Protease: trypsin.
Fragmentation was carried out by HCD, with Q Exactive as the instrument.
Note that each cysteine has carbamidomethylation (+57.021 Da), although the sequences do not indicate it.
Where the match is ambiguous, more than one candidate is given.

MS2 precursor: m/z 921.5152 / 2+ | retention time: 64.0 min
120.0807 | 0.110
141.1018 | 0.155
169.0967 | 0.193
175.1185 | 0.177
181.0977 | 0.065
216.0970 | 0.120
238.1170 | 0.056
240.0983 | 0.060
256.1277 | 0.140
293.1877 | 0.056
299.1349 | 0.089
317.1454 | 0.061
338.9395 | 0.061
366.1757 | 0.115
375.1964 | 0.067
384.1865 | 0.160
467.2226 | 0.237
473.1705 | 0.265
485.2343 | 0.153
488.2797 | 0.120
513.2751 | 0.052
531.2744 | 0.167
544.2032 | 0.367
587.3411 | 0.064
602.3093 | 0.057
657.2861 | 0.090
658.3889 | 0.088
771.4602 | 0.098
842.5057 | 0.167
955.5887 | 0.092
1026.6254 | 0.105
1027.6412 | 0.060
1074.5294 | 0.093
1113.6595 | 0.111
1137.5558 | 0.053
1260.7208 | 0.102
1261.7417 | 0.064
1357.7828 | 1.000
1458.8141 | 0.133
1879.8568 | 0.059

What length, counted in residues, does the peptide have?
It contains 18 residues.

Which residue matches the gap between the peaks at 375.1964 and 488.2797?
A residue mass of 113.0841, that of leucine or isoleucine (L/I), matches the observed gap of 113.0833.

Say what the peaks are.
| m/z | ion |
|---|---|
| 120.0807 | imm F |
| 141.1018 | a2+ |
| 169.0967 | b2+ |
| 175.1185 | y1+ |
| 216.0970 | SQ internal |
| 238.1170 | b3-H2O+ |
| 256.1277 | b3+ |
| 299.1349 | SQT-H2O internal |
| 317.1454 | SQT internal |
| 366.1757 | b4-H2O+ |
| 375.1964 | y3+ |
| 384.1865 | b4+ |
| 467.2226 | b5-H2O+ |
| 485.2343 | b5+ |
| 488.2797 | y4+ |
| 587.3411 | y5+ |
| 658.3889 | y6+ |
| 771.4602 | y7+ |
| 842.5057 | y8+ |
| 955.5887 | y9+ |
| 1026.6254 | y10+ |
| 1113.6595 | y11+ |
| 1260.7208 | y12+ |
| 1357.7828 | y13+ |
| 1458.8141 | y14+ |

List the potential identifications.
  PASQTPFSALAIAVLAER (0.99)

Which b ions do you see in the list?
b2, b3, b4 and b5.

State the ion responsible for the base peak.
At m/z 1357.7828 the ion is y13+, which denotes the last 13 residues (PFSALAIAVLAER), charge 1+.

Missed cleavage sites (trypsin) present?
Missed sites: 0.